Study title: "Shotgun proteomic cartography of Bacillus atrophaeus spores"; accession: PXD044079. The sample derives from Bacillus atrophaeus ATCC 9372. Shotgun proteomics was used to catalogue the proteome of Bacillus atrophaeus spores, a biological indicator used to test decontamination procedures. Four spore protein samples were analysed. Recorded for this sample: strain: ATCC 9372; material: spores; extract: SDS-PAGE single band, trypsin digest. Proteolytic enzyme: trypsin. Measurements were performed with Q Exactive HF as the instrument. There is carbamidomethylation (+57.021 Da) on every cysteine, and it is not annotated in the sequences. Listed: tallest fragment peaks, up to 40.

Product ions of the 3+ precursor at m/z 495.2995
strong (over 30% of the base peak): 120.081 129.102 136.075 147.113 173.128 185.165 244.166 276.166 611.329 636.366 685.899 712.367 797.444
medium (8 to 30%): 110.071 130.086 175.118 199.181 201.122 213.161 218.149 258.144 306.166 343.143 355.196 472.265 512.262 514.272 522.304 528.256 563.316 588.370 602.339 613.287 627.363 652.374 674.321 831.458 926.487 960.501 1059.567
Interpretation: LVGRIEEVIEKAK, 99%
Mods: none
Chemical formula: C66H118N18O20
Theoretical neutral mass: 1482.8770 Da
Bonds covered: 6 of 12
Protein's organism: Bacillus atrophaeus
Observed mass: 1482.877 Da
What each peak is:
147.11  y1
218.15  y2
588.37  y5
636.37  y11++
685.90  y12++
213.16  b2
797.44  b7
129.10  y1-H2O
130.09  y1-NH3
201.12  y2-NH3
627.36  y11-H2O++
185.17  a2